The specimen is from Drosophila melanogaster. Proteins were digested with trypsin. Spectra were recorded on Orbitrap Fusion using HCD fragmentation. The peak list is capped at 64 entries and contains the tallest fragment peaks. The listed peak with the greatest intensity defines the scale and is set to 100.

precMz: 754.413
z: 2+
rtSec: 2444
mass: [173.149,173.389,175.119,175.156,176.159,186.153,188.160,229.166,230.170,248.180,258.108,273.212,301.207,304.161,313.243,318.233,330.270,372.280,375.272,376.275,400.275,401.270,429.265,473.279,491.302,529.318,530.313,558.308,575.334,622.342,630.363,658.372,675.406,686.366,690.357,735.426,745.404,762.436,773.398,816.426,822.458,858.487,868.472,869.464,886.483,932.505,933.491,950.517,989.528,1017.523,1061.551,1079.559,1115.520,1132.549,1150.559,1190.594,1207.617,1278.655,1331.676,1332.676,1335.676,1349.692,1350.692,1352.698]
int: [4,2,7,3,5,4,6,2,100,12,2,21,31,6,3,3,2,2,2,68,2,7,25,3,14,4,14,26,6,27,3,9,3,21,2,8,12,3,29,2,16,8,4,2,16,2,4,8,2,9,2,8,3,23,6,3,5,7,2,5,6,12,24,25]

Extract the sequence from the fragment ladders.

The precursor has m/z 754.413 and charge 2+, which gives a neutral mass of 1506.811 Da.

y ladder, starting at 19.018 for water plus a proton, read from the C-terminus:
y1 376.275: +357.257 = K(+229.16)
y2 491.302: +115.027 = D
y3 622.342: +131.040 = M
y4 735.426: +113.084 = L/I
y5 822.458: +87.032 = S
y6 950.517: +128.059 = Q
y7 1079.559: +129.042 = E
y8 1207.617: +128.058 = Q
The gap from the last y ion to the whole peptide (MH+) is 300.20, which corresponds to A with the terminal +229.16

b ladder (N-terminus first), start = proton (1.007):
b1 301.207: +300.200 = A with the terminal +229.16
b2 429.265: +128.058 = Q
b3 558.308: +129.043 = E
b4 686.366: +128.058 = Q
b5 773.398: +87.032 = S
b6 886.483: +113.085 = L/I
b7 1017.523: +131.040 = M
b8 1132.549: +115.026 = D
From: last b ion; to: whole peptide (MH+ - H2O); difference: 357.26 = K(+229.16)

The peptide comes out as (+229.16)-AQEQSIMDK(+229.16), calculated mass 1506.812 Da. Caveat: nothing in these steps tells L from I.

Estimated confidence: 99%
Assigned peaks: 230.170 intact tag | 258.108 int QE | 273.212 a1 | 301.207 b1 | 376.275 y1 | 401.270 a2 | 429.265 b2 | 491.302 y2 | 530.313 a3 | 558.308 b3 | 622.342 y3 | 658.372 a4 | 686.366 b4 | 735.426 y4 | 745.404 prec-H2O(2+) | 773.398 b5 | 822.458 y5 | 858.487 a6 | 868.472 b6-H2O | 886.483 b6 | 932.505 y6-H2O | 933.491 y6-NH3 | 950.517 y6 | 989.528 a7 | 1017.523 b7 | 1061.551 y7-H2O | 1079.559 y7 | 1115.520 b8-NH3 | 1132.549 b8 | 1190.594 y8-NH3 | 1207.617 y8